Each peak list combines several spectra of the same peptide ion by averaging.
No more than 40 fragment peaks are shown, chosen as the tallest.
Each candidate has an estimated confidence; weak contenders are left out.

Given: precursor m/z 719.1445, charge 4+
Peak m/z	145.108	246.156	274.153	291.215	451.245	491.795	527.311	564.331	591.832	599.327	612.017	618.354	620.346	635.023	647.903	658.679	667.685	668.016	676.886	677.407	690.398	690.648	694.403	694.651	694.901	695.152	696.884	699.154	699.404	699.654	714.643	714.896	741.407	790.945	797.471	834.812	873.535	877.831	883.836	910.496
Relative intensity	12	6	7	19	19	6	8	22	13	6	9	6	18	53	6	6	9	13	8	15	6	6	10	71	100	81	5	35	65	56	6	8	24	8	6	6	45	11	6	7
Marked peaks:
mz,ion
291.215,y1
451.245,y2
564.331,y3
677.407,y4
873.535,y6
696.884,y10++
274.153,b1
491.795,b8++
527.311,b9++
591.832,b10++
620.346,b11++
676.886,b12++
741.407,b13++
790.945,b14++
612.017,b16+++
667.685,b17+++
647.903,y10-H3PO4++
797.471,y13-H3PO4++
599.327,b4-NH3
246.156,a1
694.651,prec-H3PO4++++
714.643,prec-H2O++++
714.896,prec-NH3++++
145.108,tag ion
668.016,b17+++ 13C
694.901,prec-H3PO4++++ 13C
695.152,prec-H3PO4++++ 13C2
Ranking:
1. (itraq4)-EVSRPIVGAEGLEVPRS(ph)PVILC(cam)K(itraq4) 0.99
Chemical formula: C118[13C]6H214N33[15N]2O38PS
Cleavages seen: 14 of 22
Order taken from the database: V2-G8, P15-R16, P18-V19

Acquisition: Sample: Mus musculus. Fragmentation: HCD.